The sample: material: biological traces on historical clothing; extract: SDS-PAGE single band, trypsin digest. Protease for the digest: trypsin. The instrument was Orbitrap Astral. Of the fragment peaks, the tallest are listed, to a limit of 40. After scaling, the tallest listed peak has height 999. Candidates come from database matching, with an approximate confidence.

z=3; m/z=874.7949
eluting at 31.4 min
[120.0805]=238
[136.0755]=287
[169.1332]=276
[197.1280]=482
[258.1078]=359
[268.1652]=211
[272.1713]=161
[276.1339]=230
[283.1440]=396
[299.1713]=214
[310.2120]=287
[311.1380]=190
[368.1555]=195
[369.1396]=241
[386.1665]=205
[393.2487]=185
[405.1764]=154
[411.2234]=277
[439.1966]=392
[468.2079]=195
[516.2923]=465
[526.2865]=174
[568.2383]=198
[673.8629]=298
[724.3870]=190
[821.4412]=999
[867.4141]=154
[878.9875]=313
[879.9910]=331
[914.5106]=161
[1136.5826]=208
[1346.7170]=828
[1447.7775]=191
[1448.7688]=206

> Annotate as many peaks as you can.
272.1713 is y2, 516.2923 is y4, 724.3870 is y6, 821.4412 is y7, 411.2234 is y7 2+, 1136.5826 is y10, 1346.7170 is y12, 673.8629 is y12 2+, 1447.7775 is y13, 878.9875 is y16 2+, 914.5106 is y17 2+, 311.1380 is b2, 439.1966 is b3, 568.2383 is b4, 283.1440 is a2, 169.1332 is internal-PV-CO, 197.1280 is internal-PV, 258.1078 is internal-QE, 268.1652 is internal-VAP, 276.1339 is internal-FQ, 299.1713 is internal-QVA, 310.2120 is internal-PVL, 368.1555 is internal-QEQ-H2O, 386.1665 is internal-QEQ, 405.1764 is internal-FQE, 526.2865 is internal-PISLD, 120.0805 is Imm-F, 136.0755 is Imm-Y, 1448.7688 is y13 isotope

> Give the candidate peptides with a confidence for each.
YFQEQVAPVLTPISLDPAHPFPR
Assignment confidence: secure, 99%